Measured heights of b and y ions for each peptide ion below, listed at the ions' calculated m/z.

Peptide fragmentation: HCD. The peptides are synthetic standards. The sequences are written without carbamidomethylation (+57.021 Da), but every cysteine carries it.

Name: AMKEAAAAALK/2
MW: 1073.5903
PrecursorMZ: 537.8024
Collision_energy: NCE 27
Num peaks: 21
147.113 12 y1
203.085 8 b2
260.197 7 y2
331.180 6 b3
331.234 4 y3
372.689 2 b8^2+
402.271 4 y4
408.208 2 b9^2+
436.764 100 y9^2+
460.222 16 b4
473.308 7 y5
502.284 25 y10^2+
531.260 6 b5
544.345 15 y6
602.297 4 b6
615.382 40 y7
673.334 3 b7
744.425 68 y8
815.408 11 b9
872.520 33 y9
928.492 6 b10

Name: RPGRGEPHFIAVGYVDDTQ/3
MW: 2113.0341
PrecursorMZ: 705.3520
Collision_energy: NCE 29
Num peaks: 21
147.076 92 y1
248.124 42 y2
254.161 5 b2
327.178 5 b6^2+
363.151 4 y3
444.233 10 b8^2+
467.284 2 b4
478.178 5 y4
517.768 16 b9^2+
524.305 2 b5
574.310 25 b10^2+
577.246 4 y5
609.828 40 b11^2+
653.348 6 b6
659.362 39 b12^2+
687.873 65 b13^2+
769.405 95 b14^2+
818.939 46 b15^2+
876.452 56 b16^2+
933.966 100 b17^2+
984.490 21 b18^2+

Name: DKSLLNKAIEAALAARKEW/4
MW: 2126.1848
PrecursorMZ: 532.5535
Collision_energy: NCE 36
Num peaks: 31
205.097 17 y1
244.129 32 b2
331.161 10 b3
380.709 10 y6^2+
435.756 9 b8^2+
437.251 16 y7^2+
444.245 12 b4
472.769 18 y8^2+
486.281 6 y13^3+
508.288 31 y9^2+
524.295 10 y14^3+
557.329 14 b5
572.809 40 y10^2+
592.338 7 b11^2+
618.336 11 y4
628.695 20 y17^3+
629.351 47 y11^2+
664.870 38 y12^2+
671.372 9 b6
684.398 5 b13^2+
689.373 47 y5
728.917 18 y13^2+
760.410 100 y6
785.939 12 y14^2+
799.467 6 b7
842.481 14 y15^2+
870.504 7 b8
873.494 46 y7
944.531 32 y8
1015.568 31 y9
1144.611 17 y10

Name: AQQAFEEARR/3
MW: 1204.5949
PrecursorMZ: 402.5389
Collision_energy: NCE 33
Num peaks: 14
175.119 85 y1
200.103 42 b2
201.632 25 y3^2+
266.154 22 y4^2+
328.162 5 b3
330.675 15 y5^2+
404.209 45 y6^2+
439.728 100 y7^2+
503.757 99 y8^2+
531.300 9 y4
567.786 9 y9^2+
660.342 12 y5
807.411 12 y6
878.448 4 y7

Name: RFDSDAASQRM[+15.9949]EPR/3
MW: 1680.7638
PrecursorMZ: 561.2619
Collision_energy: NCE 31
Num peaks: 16
175.119 7 y1
272.172 100 y2
401.214 2 y3
419.204 11 b3
425.688 1 b8^2+
506.236 1 b4
531.261 37 y9^2+
548.250 1 y4
567.768 6 b10^2+
621.263 29 b5
632.291 9 y11^2+
641.286 2 b11^2+
689.804 2 y12^2+
692.300 14 b6
705.807 53 b12^2+
763.337 10 b7

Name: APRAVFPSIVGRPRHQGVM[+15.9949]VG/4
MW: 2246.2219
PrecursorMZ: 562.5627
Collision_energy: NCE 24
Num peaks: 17
169.097 14 b2
175.108 20 y2
321.690 7 b6^2+
370.216 7 b7^2+
413.732 4 b8^2+
495.304 9 b5
535.960 20 y15^3+
548.319 2 b11^2+
605.317 4 y11^2+
642.372 23 b6
642.703 20 b18^3+
654.851 11 y12^2+
691.714 100 b19^3+
711.393 7 y13^2+
724.737 9 b20^3+
754.909 9 y14^2+
803.436 14 y15^2+